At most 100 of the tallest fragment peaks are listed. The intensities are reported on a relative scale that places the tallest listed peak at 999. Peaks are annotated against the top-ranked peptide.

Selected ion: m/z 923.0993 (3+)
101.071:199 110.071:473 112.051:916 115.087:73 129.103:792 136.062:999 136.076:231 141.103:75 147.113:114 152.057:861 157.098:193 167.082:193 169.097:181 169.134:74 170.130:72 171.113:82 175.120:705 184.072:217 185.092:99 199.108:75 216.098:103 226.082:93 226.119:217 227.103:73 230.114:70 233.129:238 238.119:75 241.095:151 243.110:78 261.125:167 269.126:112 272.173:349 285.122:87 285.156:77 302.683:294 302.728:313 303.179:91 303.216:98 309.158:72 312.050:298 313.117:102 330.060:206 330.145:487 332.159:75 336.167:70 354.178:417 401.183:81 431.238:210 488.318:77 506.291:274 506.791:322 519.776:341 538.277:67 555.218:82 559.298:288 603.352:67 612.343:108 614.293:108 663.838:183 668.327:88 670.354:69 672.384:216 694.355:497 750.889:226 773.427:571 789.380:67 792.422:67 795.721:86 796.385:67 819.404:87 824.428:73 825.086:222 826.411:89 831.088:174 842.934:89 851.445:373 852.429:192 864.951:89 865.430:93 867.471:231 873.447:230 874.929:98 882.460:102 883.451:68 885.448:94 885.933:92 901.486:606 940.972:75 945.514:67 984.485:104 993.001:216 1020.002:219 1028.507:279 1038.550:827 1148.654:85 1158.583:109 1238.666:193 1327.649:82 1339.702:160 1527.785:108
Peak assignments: y1+ (175.120), y2+ (303.179), y3+ (431.238), y4+ (559.298), y5+ (672.384), y6+ (773.427), y7+ (901.486), y8+ (1038.550), y8++ (519.776), y10+ (1238.666), y11+ (1339.702), y11++ (670.354), y13+ (1527.785), y15++ (885.448), y17++ (993.001), y18++ (1028.507), y20++ (1158.583), b2+ (171.113), b3+ (285.156), y16-NH3++ (940.972), y17-NH3++ (984.485), y18-NH3++ (1020.002), b4-H3PO4+ (354.178), b6-H3PO4+ (614.293), int. PYA (332.159), Q immonium (101.071), H immonium (110.071), Y immonium (136.076)
Top candidate: LGNS(+79.97)PYASQNQSTTSIHQTLQQQR
Chance of being right: 99%
Modifications: phosphorylation on S4
Elemental formula: C111H180N37O44P
Matched intensity: 34%
Bonds covered: 17 of 23
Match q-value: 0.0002
Protein's organism: Neurospora crassa

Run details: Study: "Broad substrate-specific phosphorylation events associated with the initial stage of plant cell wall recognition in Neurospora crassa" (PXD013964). Sample from Neurospora crassa. Sample conditions: strain: FGSC 2489; genotype: wild type; medium: Vogel's salts, pre-grown on 2% sucrose; treatment: D-galacturonic acid + L-rhamnose; dose: 1 mM each; time: 2 minute; extract: IMAC phosphopeptide enrichment. The digest was prepared with trypsin. Measured on Q Exactive.